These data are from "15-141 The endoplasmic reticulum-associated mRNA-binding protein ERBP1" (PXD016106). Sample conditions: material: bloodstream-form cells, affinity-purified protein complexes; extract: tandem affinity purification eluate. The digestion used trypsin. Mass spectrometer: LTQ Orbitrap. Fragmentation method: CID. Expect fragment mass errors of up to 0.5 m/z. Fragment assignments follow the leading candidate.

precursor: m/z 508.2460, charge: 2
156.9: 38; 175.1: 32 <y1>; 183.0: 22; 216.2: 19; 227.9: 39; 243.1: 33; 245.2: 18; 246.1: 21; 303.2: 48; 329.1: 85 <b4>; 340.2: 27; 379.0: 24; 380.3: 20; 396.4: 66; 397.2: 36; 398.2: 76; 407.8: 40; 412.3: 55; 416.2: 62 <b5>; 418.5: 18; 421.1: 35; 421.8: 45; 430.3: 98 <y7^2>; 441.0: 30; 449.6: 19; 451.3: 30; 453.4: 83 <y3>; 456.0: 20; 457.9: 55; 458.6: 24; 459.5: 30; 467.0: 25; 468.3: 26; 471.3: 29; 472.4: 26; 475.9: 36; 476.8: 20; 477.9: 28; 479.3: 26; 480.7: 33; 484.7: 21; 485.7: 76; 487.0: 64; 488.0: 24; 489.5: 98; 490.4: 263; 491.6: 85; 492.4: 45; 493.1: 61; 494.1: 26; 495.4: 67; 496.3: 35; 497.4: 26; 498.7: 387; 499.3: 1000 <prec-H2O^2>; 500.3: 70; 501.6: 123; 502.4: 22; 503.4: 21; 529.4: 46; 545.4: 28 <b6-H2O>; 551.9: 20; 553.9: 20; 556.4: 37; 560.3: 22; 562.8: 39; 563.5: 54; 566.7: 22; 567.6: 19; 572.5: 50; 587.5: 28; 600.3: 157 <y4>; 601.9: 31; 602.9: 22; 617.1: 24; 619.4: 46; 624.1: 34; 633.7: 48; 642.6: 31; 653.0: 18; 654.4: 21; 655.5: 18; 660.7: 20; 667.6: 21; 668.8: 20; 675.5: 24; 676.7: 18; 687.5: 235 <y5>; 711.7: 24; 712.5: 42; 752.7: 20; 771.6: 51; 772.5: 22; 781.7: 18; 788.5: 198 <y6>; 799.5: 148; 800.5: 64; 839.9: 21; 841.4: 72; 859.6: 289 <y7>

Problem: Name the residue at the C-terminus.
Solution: That is arginine (R).

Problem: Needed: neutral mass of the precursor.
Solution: 1014.477 Da, the result of (m/z minus 1.00728) times 2.

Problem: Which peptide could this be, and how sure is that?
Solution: GVATSFYDR
Probability: 99%
Also possible: nothing close

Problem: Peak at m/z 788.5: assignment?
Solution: You are looking at y6 at m/z 788.5, which corresponds to the last 6 residues (TSFYDR), charge 1+.